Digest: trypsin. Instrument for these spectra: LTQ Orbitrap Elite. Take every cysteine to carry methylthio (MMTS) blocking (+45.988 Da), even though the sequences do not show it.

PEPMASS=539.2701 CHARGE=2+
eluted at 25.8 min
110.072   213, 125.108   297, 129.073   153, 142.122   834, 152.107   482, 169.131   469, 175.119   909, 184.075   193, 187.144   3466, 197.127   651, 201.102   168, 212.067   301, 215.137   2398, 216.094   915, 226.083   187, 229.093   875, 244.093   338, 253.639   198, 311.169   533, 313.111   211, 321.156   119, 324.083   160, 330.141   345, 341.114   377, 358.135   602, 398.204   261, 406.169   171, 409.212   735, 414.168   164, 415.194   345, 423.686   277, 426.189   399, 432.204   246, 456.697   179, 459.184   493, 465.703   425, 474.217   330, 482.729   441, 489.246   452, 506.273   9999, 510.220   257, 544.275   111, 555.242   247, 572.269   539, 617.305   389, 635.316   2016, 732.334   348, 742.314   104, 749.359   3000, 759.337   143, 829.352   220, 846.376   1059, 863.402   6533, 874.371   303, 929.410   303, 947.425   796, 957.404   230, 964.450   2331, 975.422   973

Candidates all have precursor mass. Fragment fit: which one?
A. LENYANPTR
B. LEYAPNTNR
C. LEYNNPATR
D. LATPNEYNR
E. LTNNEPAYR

E; LTNNEPAYR.

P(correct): 0.99
Peak labels: 175.119 = y1 +R, 506.273 = y4 +PAY, 253.639 = y4^2, 635.316 = y5 +E, 749.359 = y6 +N, 863.402 = y7 +N, 432.204 = y7^2, 964.450 = y8 +T, 482.729 = y8^2, 215.137 = b2 +LT, 572.269 = b5 +NNE, 321.156 = y2-NH3, 489.246 = y4-NH3, 617.305 = y5-H2O, 732.334 = y6-NH3, 846.376 = y7-NH3, 947.425 = y8-NH3, 474.217 = y8-NH3^2, 197.127 = b2-H2O, 311.169 = b3-H2O, 555.242 = b5-NH3, 187.144 = a2, 544.275 = a5, 226.083 = int NE-H2O, 229.093 = int NN, 244.093 = int NE, 330.141 = int TNN, 358.135 = int NNE, 459.184 = int TNNE